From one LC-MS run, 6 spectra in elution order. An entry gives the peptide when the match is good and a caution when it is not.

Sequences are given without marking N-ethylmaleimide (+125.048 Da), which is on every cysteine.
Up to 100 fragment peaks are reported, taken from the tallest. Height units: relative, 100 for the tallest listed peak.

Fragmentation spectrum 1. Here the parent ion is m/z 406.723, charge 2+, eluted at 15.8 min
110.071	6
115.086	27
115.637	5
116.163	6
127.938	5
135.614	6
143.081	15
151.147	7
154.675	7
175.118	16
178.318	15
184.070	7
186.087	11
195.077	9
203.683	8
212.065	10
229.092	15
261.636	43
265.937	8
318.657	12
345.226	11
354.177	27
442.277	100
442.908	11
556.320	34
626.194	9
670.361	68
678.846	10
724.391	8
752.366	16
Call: AANNPGLR, highly likely
Matched peaks:
- a2, 115.086
- b2, 143.081
- y1, 175.118
- internal-AN, 186.087
- internal-NN, 229.092
- y3, 345.226
- y4, 442.277
- y5, 556.320
- y6, 670.361

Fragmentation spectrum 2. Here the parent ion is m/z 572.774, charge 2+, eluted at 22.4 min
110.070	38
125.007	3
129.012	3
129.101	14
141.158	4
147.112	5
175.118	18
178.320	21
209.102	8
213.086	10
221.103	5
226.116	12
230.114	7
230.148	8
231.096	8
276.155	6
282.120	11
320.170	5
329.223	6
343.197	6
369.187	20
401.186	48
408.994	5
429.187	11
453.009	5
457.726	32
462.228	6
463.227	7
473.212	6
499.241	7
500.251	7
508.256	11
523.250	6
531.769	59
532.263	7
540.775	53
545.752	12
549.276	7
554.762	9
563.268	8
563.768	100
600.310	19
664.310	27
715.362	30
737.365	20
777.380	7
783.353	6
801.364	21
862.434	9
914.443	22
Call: ETIHDM[Oxidation]LNR, highly likely
Matched peaks:
- imm. H, 110.070
- y1, 175.118
- b2-H2O, 213.086
- b2, 231.096
- y6-CH4SO²⁺, 369.187
- y6²⁺, 401.186
- y7²⁺, 457.726
- b4-H2O, 463.227
- y8-H2O²⁺, 499.241
- y8²⁺, 508.256
- y4-NH3, 532.263
- parent-CH4SO²⁺, 540.775
- y4, 549.276
- parent-H2O²⁺, 563.768
- y5-CH4SO, 600.310
- y5, 664.310
- y6-CH4SO, 737.365
- y6-H2O, 783.353
- y6, 801.364
- y7, 914.443

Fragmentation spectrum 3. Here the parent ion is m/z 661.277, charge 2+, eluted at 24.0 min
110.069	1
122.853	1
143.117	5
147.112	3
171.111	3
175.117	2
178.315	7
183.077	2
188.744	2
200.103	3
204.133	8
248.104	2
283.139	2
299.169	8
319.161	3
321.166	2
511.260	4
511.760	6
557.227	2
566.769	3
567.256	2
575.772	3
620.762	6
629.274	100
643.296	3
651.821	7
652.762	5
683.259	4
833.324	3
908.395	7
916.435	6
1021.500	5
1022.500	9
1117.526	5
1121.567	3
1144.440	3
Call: unassigned

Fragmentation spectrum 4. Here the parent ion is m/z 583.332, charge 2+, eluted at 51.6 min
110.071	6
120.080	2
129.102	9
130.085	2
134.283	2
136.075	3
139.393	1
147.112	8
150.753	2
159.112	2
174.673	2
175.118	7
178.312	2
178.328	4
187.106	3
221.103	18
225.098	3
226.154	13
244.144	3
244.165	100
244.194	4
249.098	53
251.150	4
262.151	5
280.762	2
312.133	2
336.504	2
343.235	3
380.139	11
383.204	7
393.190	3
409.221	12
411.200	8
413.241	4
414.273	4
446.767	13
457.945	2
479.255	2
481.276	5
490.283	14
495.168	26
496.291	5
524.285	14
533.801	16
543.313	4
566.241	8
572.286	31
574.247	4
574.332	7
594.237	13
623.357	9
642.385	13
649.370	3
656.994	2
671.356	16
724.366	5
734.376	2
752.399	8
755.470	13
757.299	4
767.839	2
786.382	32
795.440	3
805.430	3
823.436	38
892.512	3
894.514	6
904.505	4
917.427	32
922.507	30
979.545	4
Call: [Acetyl]-SSATLHIAVPK, about even
Matched peaks:
- imm. H, 110.071
- y1-H2O, 129.102
- y1-NH3, 130.085
- y1, 147.112
- y2-H2O, 226.154
- y2, 244.165
- y3, 343.235
- y4, 414.273
- parent-H2O²⁺, 574.332
- b7-H2O, 734.376
- b7, 752.399
- a8, 795.440
- b8-H2O, 805.430
- b8, 823.436
- a9, 894.514
- b9-H2O, 904.505
- b9, 922.507

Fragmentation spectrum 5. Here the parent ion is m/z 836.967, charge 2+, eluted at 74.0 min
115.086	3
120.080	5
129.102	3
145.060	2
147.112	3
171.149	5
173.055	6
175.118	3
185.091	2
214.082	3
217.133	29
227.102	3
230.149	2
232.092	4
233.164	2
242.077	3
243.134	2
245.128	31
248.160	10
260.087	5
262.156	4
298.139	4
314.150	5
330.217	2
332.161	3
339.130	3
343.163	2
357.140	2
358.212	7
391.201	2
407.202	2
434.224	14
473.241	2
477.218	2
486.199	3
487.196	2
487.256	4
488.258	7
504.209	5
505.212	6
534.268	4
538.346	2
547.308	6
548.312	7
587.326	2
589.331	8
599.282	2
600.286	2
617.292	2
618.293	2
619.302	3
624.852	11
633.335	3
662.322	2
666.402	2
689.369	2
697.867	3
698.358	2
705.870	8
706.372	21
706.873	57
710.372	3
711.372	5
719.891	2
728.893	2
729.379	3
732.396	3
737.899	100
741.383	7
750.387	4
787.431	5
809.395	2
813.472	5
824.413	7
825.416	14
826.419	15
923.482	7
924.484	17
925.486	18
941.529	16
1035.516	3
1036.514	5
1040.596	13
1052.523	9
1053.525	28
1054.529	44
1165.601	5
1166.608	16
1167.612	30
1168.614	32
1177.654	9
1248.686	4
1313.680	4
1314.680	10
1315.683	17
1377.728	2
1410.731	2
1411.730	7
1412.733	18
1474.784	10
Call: none found

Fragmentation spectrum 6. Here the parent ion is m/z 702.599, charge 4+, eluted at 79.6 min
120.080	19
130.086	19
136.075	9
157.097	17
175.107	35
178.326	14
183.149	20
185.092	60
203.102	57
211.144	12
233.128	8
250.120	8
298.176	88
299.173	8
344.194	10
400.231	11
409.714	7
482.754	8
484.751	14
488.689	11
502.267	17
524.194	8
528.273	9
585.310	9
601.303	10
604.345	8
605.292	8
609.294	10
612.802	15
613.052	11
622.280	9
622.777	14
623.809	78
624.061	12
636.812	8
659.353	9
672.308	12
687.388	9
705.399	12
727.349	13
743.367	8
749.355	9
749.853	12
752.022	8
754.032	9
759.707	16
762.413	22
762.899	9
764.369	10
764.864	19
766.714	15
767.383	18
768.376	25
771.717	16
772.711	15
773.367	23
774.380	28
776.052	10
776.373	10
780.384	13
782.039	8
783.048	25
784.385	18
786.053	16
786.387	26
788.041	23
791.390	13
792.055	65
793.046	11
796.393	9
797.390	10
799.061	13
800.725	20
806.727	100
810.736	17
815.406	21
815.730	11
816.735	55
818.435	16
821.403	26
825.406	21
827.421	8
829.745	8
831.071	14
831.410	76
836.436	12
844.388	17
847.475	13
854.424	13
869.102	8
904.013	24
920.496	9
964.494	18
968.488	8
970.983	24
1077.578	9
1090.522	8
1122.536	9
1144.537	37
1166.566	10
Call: not identified

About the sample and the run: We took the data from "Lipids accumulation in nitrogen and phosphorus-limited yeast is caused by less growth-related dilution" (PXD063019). The study's record names Yarrowia lipolytica and Rhodotorula toruloides. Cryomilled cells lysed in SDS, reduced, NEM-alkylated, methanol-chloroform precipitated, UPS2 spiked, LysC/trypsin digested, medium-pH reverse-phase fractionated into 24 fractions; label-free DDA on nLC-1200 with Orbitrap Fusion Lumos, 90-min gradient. Sample details: strain: IFO0880; material: cells; method: label-free data-dependent acquisition, Orbitrap Fusion Lumos. Digestion: trypsin. Which fragmentation method? HCD.